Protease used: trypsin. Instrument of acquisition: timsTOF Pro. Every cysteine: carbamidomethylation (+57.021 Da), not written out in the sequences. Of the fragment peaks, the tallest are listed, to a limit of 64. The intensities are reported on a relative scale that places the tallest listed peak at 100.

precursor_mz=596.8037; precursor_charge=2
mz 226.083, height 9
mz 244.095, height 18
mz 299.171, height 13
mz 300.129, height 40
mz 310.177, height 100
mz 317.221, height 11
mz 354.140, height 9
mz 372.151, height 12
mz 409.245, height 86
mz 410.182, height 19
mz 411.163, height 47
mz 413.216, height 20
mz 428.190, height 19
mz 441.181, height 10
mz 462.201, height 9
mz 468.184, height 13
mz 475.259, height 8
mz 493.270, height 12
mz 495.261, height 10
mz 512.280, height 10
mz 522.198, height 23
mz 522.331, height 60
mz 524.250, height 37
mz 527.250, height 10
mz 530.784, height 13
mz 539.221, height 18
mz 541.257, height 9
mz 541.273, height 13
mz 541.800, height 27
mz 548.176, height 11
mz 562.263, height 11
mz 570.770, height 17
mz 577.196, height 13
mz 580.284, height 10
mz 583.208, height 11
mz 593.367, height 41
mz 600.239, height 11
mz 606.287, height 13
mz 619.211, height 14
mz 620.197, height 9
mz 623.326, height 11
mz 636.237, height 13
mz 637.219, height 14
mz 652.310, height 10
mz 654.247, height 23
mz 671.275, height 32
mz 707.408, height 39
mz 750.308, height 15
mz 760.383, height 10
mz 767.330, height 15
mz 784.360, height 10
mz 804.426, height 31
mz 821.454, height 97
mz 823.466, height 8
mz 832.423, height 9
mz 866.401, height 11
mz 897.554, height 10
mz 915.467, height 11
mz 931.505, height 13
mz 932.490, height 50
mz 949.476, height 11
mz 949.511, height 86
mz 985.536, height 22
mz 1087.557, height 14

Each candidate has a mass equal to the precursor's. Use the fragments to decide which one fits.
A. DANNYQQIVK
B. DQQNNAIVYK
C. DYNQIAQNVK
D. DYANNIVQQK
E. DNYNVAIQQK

B

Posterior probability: 99%
Assignments: {"310.177": "y2", "821.454": "y7", "409.245": "y3", "949.511": "y8", "522.331": "y4", "932.490": "y8-NH3", "593.367": "y5", "300.129": "int. NNA", "707.408": "y6", "671.275": "b6", "804.426": "y7-NH3", "654.247": "b6-NH3", "413.216": "int. NNAI", "428.190": "int. QNNA", "244.095": "b2", "767.330": "b7-NH3", "299.171": "int. NAI", "468.184": "b4-H2O", "372.151": "b3", "600.239": "b5", "866.401": "b8-NH3", "583.208": "b5-NH3", "784.360": "b7", "354.140": "b3-H2O", "226.083": "b2-H2O", "475.259": "y8^2"}